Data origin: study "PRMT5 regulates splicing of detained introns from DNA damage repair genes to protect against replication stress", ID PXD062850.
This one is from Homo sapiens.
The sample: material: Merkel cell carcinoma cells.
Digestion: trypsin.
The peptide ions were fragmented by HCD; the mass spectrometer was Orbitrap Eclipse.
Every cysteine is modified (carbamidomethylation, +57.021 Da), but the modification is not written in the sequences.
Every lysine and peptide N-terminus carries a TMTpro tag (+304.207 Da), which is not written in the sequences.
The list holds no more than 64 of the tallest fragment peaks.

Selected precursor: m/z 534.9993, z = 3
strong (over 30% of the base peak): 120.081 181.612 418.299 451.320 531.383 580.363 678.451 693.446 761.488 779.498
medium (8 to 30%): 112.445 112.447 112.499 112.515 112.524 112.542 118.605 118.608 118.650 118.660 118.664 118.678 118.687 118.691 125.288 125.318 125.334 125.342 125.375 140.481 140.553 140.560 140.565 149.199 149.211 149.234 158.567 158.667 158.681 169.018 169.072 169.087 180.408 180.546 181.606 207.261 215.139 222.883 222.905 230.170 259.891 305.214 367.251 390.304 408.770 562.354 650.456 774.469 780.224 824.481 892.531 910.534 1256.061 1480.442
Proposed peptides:
1. LLFTMLEK, probability 99%
PTMs: only the fixed ones | Monoisotopic mass: 1601.9712 Da | Bonds covered: 7 of 7 | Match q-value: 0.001 | Protein: Condensin complex subunit 1 (NCAPD2, Q15021) | Organism: Homo sapiens | Stretches of unproven order: none
Peak annotations: {"y1+": 451.320, "y2+": 580.363, "y3+": 693.446, "y4+": 824.481, "b1+": 418.299, "b2+": 531.383, "b3+": 678.451, "b4+": 779.498, "b5+": 910.534, "y2-H2O+": 562.354, "b4-H2O+": 761.488, "b5-H2O+": 892.531, "a1+": 390.304, "a3+": 650.456, "immonium F": 120.081, "cleaved tag": 305.214}